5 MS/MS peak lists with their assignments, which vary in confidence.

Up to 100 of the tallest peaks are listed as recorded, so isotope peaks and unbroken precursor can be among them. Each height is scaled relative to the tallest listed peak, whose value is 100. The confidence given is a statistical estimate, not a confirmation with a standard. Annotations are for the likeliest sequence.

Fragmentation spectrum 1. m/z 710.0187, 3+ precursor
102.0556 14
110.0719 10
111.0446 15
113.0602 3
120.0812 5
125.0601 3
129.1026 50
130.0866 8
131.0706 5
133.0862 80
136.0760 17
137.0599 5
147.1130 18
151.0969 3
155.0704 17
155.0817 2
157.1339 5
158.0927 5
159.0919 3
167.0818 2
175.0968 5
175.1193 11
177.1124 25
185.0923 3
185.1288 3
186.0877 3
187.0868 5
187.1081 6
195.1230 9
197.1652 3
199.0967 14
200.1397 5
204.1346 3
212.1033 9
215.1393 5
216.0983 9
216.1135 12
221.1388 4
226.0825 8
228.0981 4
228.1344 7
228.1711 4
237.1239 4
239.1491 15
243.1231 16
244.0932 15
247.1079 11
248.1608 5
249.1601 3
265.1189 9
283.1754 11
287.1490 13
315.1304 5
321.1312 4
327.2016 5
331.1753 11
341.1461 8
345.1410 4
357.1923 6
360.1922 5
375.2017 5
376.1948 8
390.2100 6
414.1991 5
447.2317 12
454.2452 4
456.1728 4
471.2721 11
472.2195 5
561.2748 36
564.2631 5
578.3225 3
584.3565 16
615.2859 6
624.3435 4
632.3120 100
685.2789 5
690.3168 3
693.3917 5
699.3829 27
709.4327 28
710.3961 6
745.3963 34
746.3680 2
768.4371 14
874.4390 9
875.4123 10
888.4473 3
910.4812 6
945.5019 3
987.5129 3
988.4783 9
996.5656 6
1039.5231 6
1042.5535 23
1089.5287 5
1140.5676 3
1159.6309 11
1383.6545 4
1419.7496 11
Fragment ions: none made
Proposed sequence: no reliable match

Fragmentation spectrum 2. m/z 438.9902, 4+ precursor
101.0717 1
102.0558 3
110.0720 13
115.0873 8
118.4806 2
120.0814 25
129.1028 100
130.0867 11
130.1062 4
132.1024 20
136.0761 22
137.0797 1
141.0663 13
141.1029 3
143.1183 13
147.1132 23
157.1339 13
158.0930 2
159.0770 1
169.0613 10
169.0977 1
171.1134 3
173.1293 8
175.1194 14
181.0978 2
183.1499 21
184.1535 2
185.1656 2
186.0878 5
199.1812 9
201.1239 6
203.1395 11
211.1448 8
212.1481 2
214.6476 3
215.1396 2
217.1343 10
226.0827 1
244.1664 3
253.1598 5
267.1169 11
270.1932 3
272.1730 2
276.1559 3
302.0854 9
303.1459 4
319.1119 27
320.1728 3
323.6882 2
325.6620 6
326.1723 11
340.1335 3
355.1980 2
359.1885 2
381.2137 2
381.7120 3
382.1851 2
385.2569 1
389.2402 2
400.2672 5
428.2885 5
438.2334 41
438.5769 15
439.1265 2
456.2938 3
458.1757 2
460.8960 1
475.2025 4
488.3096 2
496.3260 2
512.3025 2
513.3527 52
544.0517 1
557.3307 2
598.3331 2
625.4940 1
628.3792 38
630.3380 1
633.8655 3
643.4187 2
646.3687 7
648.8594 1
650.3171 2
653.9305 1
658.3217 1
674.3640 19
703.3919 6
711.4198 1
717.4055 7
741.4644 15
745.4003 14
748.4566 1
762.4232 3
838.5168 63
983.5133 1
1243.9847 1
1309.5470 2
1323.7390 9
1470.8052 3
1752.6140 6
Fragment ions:
102.06	Imm-E
110.07	Imm-H
120.08	Imm-F
129.10	y1-H2O
130.09	y1-NH3
130.11	y1-H2O isotope
147.11	y1
158.09	a2
169.06	b2-NH3
186.09	b2
276.16	y2
389.24	y3
488.31	y4
633.87	y12 2+
1323.74	y13
1470.81	y14
Proposed sequence: ANPFGGASHAK(+57.02)GIVLEK, 0.20 or ANPFGGASH(+57.02)AKGIVLEK, 0.20 or other, 0.60
Same sequence; the site is what is uncertain.

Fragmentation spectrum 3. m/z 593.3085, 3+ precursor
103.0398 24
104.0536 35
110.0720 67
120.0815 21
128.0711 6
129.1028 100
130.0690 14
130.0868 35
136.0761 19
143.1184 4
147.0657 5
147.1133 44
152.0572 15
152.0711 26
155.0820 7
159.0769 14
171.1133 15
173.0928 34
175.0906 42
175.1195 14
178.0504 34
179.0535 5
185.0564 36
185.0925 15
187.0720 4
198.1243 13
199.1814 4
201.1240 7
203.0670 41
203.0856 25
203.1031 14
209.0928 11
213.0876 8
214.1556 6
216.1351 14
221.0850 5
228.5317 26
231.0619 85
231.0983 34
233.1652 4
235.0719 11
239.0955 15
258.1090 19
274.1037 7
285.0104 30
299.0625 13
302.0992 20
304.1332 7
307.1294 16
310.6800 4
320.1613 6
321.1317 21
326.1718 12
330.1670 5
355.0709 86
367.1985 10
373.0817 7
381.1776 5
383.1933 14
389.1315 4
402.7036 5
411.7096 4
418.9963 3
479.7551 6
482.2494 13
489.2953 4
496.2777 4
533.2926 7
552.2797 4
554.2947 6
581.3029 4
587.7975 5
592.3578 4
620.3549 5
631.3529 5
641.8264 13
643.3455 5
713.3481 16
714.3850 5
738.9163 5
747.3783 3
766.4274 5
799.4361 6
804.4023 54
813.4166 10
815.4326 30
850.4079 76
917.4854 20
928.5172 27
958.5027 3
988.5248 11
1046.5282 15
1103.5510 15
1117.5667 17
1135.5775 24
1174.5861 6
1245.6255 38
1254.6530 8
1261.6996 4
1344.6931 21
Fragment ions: none made
Proposed sequence: none found

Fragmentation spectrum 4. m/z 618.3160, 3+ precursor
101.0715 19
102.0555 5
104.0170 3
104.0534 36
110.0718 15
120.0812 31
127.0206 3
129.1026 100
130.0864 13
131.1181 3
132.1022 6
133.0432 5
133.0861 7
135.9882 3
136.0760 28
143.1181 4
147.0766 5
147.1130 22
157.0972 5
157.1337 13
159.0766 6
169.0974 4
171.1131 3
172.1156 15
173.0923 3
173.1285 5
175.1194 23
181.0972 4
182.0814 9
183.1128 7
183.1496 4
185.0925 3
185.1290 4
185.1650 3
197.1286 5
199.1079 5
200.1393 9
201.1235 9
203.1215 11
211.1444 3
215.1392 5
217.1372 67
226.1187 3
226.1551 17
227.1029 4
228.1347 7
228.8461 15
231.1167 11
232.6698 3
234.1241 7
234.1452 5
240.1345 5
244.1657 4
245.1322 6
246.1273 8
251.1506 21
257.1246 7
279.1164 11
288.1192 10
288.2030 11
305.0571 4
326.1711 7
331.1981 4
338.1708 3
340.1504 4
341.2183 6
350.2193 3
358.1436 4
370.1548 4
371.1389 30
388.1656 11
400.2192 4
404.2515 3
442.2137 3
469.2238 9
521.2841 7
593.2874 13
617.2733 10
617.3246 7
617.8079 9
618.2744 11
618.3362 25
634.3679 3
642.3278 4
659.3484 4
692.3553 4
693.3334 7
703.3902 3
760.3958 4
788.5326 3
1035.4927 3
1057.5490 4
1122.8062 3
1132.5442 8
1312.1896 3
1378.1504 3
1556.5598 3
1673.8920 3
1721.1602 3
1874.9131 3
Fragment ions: none made
Proposed sequence: not identified

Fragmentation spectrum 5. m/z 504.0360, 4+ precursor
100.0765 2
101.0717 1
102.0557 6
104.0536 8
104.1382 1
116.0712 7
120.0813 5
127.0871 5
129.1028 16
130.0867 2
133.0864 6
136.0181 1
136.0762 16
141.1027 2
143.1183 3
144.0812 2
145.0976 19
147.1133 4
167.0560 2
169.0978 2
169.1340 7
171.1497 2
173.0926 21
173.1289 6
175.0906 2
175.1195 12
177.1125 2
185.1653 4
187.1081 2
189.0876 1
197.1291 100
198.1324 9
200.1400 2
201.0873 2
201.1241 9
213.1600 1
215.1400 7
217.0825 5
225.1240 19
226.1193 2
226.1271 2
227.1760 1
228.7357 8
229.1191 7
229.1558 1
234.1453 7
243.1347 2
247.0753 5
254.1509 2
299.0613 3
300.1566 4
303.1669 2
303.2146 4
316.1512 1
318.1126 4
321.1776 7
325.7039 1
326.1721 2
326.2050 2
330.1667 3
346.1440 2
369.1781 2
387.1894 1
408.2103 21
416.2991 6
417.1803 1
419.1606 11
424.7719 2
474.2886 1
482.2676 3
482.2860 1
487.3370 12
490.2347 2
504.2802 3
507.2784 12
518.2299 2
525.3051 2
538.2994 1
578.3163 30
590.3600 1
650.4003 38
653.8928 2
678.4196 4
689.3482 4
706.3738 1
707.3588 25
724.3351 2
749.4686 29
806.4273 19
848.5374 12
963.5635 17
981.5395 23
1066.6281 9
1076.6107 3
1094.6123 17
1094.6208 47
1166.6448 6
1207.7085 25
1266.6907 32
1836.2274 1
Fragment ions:
102.06	Imm-E
129.10	b2 2+
130.09	y1-NH3
147.11	y1
226.12	internal PAG
234.15	y2
300.16	internal VQ(+0.98)A
303.17	y3-H2O
316.15	internal VSE
321.18	y3
330.17	internal SEL
387.19	internal Q(+0.98)AVS
408.21	y4
482.27	b10-H2O 2+
507.28	y5
578.32	y6
653.89	b13 2+
689.35	y7-H2O
707.36	y7
806.43	y8
981.54	b10
1066.63	a11
1076.61	b11-H2O
1094.62	b11
1207.71	b12
Proposed sequence: KKPAGPSVSELIVQ(+0.98)AVSSSK, 0.99
Chemical formula: C88H153N23O30 | Intensity explained: 34% | Bonds covered: 11 of 19

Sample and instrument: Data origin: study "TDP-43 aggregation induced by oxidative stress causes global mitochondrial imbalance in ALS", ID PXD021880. The sample was prepared from Mus musculus. The digest was prepared with trypsin. Instrument of acquisition: Q Exactive HF. Multiply charged fragments may be listed at their singly charged m/z, since the data were charge-deconvoluted.